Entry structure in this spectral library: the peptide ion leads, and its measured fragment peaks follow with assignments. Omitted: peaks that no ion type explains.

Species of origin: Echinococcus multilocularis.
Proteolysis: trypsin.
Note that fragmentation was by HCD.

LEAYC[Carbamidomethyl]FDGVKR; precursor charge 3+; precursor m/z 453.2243
102.056 (12) = Imm-E; 120.081 (23) = Imm-F; 133.043 (30) = Imm-C(cam); 136.076 (100) = Imm-Y
158.092 (12) = y1-NH3+; 173.092 (7) = int EA-CO; 175.119 (42) = y1+; 201.087 (8) = int EA
207.113 (37) = int AY-CO; 215.139 (47) = a2+; 235.108 (7) = int AY; 243.134 (17) = b2+
303.214 (8) = y2+; 441.217 (14) = y7++; 459.304 (45) = y4+; 522.748 (11) = y8++
574.329 (27) = y5+; 721.400 (41) = y6+; 881.432 (44) = y7+
Posterior probability: 99%

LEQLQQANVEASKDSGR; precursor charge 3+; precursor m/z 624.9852
186.087 (17) = int AN; 214.155 (29) = int QL-CO; 215.139 (94) = a2+; 240.098 (55) = int EQ-H2O
242.150 (37) = int QL; 243.133 (60) = b2+; 258.110 (16) = int EQ; 319.172 (83) = y3+
353.182 (43) = b3-H2O+; 370.209 (23) = int QLQ; 371.193 (76) = b3+; 434.197 (32) = y4+
484.275 (16) = b4+; 531.762 (17) = y10++; 562.292 (20) = y5+; 567.280 (37) = y11++
622.302 (29) = y12-H2O++; 622.795 (37) = y12-NH3++; 631.310 (33) = y12++; 649.325 (51) = y6+
686.333 (30) = y13-H2O++; 686.827 (76) = y13-NH3++; 695.341 (20) = y13++; 720.361 (87) = y7+
751.883 (19) = y14++; 807.401 (19) = y15-NH3++; 849.407 (100) = y8+; 948.481 (40) = y9+
1062.519 (52) = y10+; 1133.546 (55) = y11+; 1261.604 (30) = y12+
Posterior probability: 99%